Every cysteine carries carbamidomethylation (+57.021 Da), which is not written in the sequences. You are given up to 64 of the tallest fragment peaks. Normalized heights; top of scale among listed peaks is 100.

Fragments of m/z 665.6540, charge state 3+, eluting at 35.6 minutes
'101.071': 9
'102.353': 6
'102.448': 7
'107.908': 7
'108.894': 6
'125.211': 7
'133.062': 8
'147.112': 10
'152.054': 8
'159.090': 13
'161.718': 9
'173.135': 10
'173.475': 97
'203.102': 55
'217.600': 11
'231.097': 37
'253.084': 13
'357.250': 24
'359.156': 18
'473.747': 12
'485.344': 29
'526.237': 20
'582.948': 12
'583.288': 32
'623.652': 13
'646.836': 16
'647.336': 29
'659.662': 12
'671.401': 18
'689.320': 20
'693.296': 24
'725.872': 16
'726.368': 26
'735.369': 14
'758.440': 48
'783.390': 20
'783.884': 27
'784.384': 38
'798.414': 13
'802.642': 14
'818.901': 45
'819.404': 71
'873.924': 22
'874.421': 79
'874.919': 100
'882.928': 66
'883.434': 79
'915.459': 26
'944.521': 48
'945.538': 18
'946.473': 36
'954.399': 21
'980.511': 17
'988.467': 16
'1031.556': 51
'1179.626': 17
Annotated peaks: 101.071 imm Q; 147.112 y1; 159.090 imm W; 203.102 a2; 231.097 b2; 357.250 y3; 359.156 b3; 485.344 y4; 646.836 y11++; 671.401 y6; 725.872 y13++; 726.368 y13++ iso1; 758.440 y7; 783.390 y14++; 818.901 y15++; 819.404 y15++ iso1; 873.924 y16-H2O++; 874.421 y16-NH3++; 874.919 y16-NH3++ iso1; 882.928 y16++; 883.434 y16++ iso1; 944.521 y8; 1031.556 y9
Top hit: TEQADSANFSWSADKPIK (0.99)
Mass error: +1.0 ppm | Matched intensity: 59% | Source protein: Nucleoporin Nup61 (nup61, B6K6F2) | Taxon: Schizosaccharomyces japonicus | Neutral mass: 1993.940 Da

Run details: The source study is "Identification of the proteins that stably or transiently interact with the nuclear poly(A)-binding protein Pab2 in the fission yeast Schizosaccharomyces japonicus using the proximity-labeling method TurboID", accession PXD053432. Sample: Schizosaccharomyces japonicus. Experimental condition: material: vegetative cells; genotype: parental strain (untagged); treatment: no bait (parental control); extract: streptavidin enrichment of biotinylated proteins. Enzyme: trypsin. The instrument in this experiment was Orbitrap Fusion; ions were fragmented by HCD.